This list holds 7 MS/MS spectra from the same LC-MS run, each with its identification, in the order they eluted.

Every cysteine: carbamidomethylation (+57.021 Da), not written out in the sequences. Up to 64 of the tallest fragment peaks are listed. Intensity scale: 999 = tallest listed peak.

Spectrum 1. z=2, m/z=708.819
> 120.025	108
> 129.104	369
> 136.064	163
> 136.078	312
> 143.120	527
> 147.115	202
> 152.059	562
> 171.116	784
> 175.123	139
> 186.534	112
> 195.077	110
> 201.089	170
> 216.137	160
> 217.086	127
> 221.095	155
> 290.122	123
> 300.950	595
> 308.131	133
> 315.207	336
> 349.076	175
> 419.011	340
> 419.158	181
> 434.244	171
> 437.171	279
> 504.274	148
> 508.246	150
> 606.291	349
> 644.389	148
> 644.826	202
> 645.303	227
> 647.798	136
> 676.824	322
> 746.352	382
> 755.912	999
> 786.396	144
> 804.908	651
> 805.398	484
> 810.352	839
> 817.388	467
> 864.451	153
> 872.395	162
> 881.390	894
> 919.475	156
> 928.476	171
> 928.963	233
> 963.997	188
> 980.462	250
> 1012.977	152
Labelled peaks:
* 881.390 = y9
* 810.352 = y8
* 817.388 = y9-CH4SO
* 746.352 = y8-CH4SO
* 606.291 = y6
* 136.078 = immonium Y
* 437.171 = b4
* 980.462 = y10
* 419.158 = b4-H2O
* 434.244 = y4
* 221.095 = b2
* 175.123 = y1
* 308.131 = b3
What it could be: {"YGSEVAGM[+15.9949]GDTASR": 0.90}

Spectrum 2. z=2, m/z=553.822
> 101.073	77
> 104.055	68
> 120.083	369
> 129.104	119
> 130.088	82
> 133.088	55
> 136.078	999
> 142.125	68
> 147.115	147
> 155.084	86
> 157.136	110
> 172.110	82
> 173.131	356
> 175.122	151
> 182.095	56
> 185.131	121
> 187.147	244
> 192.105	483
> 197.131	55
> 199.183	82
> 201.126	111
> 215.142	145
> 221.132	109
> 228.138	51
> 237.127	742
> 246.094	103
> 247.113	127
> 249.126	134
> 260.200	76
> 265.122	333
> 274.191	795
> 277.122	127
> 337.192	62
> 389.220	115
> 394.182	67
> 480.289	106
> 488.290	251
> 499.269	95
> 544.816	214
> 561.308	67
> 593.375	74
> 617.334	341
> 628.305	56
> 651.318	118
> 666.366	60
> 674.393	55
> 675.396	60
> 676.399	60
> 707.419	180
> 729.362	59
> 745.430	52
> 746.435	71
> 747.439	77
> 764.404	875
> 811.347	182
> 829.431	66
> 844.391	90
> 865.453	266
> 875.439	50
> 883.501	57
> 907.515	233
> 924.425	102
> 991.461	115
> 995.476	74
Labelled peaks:
* 136.078 = immonium Y
* 544.816 = precursor-H2O++
* 707.419 = y6
* 147.115 = y1
* 129.104 = y1-H2O
* 480.289 = y4
* 130.088 = y1-NH3
* 172.110 = a2
* 101.073 = a1
* 260.200 = y2
* 593.375 = y5
* 829.431 = b8-H2O
* 666.366 = b7-H2O
* 182.095 = b2-H2O
What it could be: {"QASINLGYIK": 0.99}

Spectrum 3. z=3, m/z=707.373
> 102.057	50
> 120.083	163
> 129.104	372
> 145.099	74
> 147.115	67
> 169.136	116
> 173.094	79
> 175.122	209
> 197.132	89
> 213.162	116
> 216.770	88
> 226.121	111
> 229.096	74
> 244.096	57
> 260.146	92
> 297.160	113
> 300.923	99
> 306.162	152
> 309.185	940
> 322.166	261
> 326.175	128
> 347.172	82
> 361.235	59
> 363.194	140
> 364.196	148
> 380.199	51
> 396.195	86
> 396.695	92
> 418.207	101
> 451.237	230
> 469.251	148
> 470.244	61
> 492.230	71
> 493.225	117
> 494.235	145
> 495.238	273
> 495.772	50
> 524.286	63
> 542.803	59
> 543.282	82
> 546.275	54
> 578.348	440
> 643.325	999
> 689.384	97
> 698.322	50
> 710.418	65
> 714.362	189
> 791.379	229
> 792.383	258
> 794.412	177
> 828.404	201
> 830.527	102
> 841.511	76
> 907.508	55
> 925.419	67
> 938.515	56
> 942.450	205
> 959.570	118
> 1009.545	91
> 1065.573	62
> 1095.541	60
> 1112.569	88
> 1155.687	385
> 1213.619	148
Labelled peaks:
* 643.325 = y6
* 322.166 = y6++
* 451.237 = b6-H2O
* 175.122 = y1
* 942.450 = y9
* 828.404 = y8
* 714.362 = y7
* 794.412 = b9
* 469.251 = b6
* 326.175 = PVE internal
* 297.160 = APQ internal
* 226.121 = AGP internal
* 418.207 = y4
* 347.172 = y3
* 173.094 = b2
* 145.099 = a2
* 925.419 = y9-NH3
* 1065.573 = b12
* 1095.541 = y11-NH3
* 244.096 = AGD internal
* 907.508 = b10
* 546.275 = y5
* 380.199 = b5-H2O
* 102.057 = immonium E
What it could be: {"TAGPAAPVEITGLNNAPQAGDR": 0.90}

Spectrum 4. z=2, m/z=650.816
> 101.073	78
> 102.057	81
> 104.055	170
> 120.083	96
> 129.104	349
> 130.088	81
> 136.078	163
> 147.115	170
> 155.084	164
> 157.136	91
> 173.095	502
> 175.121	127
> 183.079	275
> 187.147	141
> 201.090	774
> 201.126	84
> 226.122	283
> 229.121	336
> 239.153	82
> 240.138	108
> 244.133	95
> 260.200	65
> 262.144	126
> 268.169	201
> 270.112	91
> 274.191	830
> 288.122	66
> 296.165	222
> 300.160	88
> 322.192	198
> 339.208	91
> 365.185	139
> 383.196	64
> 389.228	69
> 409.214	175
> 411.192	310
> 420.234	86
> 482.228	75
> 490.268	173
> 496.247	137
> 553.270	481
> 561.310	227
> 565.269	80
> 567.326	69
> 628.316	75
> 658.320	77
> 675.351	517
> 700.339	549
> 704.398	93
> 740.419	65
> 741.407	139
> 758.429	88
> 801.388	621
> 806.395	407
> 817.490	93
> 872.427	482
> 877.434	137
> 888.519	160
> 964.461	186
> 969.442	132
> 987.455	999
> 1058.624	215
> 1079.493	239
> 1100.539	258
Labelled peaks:
* 987.455 = y9
* 201.090 = b2
* 801.388 = y7
* 700.339 = y6
* 173.095 = a2
* 872.427 = y8
* 553.270 = y5
* 129.104 = y1-H2O
* 229.121 = ID internal
* 411.192 = b4-H2O
* 183.079 = b2-H2O
* 1100.539 = y10
* 296.165 = b3-H2O
* 409.214 = y3
* 147.115 = y1
* 496.247 = y4
* 969.442 = y9-H2O
* 262.144 = y2
* 120.083 = immonium F
* 244.133 = y2-H2O
* 270.112 = DAT-H2O internal
* 300.160 = AID internal
* 201.126 = ID-CO internal
* 102.057 = a1
* 130.088 = y1-NH3
* 482.228 = b5-H2O
* 288.122 = DAT internal
What it could be: {"EAIDATFGSFDK": 0.99}
Likely interfering peptide: QKYPQLLDSAMNATDVR, 3+, precursor 650.67. Ions: y1 175.121, y2 274.191, y4 490.268, y5 561.310, y6 675.351, b6 758.429, y7 806.395, y8 877.434, y9 964.461, y10 1079.493

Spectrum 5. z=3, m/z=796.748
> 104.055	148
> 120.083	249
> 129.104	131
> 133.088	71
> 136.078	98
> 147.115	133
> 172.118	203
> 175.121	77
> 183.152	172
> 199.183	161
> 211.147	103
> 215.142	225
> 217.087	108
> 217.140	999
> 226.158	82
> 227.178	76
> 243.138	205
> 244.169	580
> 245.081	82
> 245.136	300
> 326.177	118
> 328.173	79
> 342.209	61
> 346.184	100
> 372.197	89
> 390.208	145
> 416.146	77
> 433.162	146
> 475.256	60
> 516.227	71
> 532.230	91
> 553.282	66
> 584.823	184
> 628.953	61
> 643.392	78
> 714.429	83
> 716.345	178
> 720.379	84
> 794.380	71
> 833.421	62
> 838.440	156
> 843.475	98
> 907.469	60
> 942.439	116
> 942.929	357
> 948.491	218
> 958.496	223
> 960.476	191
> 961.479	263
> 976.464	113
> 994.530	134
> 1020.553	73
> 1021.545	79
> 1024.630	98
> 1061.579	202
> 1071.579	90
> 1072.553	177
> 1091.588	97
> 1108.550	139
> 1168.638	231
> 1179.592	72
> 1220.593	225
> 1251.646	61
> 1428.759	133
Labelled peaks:
* 217.140 = a2
* 244.169 = y2
* 245.136 = b2
* 1168.638 = y11
* 1220.593 = b10
* 215.142 = IT internal
* 958.496 = y9
* 960.476 = b8
* 584.823 = y11++
* 1072.553 = y19++
* 183.152 = PL-CO internal
* 104.055 = immonium M
* 147.115 = y1
* 1428.759 = y13
* 129.104 = y1-H2O
* 326.177 = PLD internal
* 217.087 = DE-CO internal
* 211.147 = PL internal
* 346.184 = b3
* 843.475 = y8
* 136.078 = immonium Y
* 1071.579 = y10
* 714.429 = y7
* 245.081 = DE internal
* 226.158 = y2-H2O
* 328.173 = b3-H2O
* 643.392 = y6
* 516.227 = TNHY internal
What it could be: {"MITVTNHYPYPLDEANATIPK": 0.90}

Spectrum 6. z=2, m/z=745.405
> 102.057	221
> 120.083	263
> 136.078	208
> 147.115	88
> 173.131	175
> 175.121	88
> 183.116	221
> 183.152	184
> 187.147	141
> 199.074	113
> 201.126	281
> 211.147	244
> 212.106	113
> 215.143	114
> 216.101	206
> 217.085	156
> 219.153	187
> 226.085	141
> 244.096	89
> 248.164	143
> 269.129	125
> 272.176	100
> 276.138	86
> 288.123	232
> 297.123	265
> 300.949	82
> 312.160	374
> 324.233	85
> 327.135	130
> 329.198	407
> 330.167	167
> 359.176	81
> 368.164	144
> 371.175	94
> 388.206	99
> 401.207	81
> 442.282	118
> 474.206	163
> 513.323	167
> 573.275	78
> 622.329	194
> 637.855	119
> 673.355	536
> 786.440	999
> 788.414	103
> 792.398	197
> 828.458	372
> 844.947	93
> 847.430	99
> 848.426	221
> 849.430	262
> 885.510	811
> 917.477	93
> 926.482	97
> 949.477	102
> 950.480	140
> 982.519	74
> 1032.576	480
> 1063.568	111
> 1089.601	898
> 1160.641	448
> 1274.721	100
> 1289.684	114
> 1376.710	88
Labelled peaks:
* 786.440 = y7
* 1089.601 = y10
* 885.510 = y8
* 673.355 = y6
* 1032.576 = y9
* 1160.641 = y11
* 329.198 = y3
* 312.160 = b3-H2O
* 201.126 = b2
* 120.083 = immonium F
* 288.123 = SEA internal
* 183.116 = b2-H2O
* 102.057 = immonium E
* 173.131 = a2
* 513.323 = y5
* 330.167 = b3
* 217.085 = SE internal
* 442.282 = y4
* 1289.684 = y12
* 199.074 = SE-H2O internal
* 272.176 = y2
* 1376.710 = y13
* 175.121 = y1
* 276.138 = AGF internal
* 401.207 = b4
What it could be: {"LSEAGFVLCALGPR": 0.99}

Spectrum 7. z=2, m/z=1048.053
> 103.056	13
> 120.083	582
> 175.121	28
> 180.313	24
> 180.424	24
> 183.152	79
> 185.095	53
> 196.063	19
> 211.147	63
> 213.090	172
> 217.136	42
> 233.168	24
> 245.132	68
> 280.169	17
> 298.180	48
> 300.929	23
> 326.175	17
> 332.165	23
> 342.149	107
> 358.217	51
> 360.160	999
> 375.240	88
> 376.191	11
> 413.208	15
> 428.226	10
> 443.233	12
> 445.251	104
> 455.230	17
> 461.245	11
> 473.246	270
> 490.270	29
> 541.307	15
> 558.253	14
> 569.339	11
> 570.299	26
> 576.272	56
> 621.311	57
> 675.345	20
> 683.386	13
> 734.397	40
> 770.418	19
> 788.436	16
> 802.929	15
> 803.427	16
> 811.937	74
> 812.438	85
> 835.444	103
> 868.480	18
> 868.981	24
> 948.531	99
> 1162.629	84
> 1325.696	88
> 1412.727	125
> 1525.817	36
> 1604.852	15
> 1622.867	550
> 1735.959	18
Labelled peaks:
* 360.160 = b3
* 120.083 = immonium F
* 1622.867 = y14
* 473.246 = b4
* 213.090 = b2
* 1412.727 = y12
* 342.149 = b3-H2O
* 445.251 = a4
* 835.444 = y7
* 948.531 = y8
* 375.240 = y3
* 1325.696 = y11
* 812.438 = y14++ iso1
* 1162.629 = y10
* 183.152 = LP-CO internal
* 811.937 = y14++
* 245.132 = PF internal
* 211.147 = LP internal
* 621.311 = y5
* 576.272 = PLSYD internal
* 185.095 = a2
* 358.217 = y3-NH3
* 298.180 = PLS internal
* 217.136 = PF-CO internal
* 734.397 = y6
* 1525.817 = y13
* 490.270 = y4
* 175.121 = y1
* 570.299 = b5
* 868.981 = y15++ iso1
* 332.165 = a3
* 675.345 = PLSYDV internal
* 770.418 = b7
* 868.480 = y15++
* 1735.959 = y15
* 280.169 = PLS-H2O internal
* 455.230 = b4-H2O
* 803.427 = y14-NH3++
* 1604.852 = y14-H2O
* 802.929 = y14-H2O++
* 683.386 = b6
* 461.245 = PLSY internal
What it could be: {"DPFLPLSYDVLTIMDTVR": 0.90}

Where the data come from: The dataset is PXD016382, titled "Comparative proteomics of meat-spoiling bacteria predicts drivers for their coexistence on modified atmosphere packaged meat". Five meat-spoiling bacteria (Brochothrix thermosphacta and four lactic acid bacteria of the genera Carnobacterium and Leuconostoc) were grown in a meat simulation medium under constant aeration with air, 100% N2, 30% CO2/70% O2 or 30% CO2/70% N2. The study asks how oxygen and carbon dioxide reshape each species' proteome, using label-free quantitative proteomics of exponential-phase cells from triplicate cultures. Experimental condition: material: bacterial cells; medium: meat simulation medium; time: exponential growth phase. Enzyme: trypsin. Which instrument and fragmentation? Q Exactive HF-X and HCD.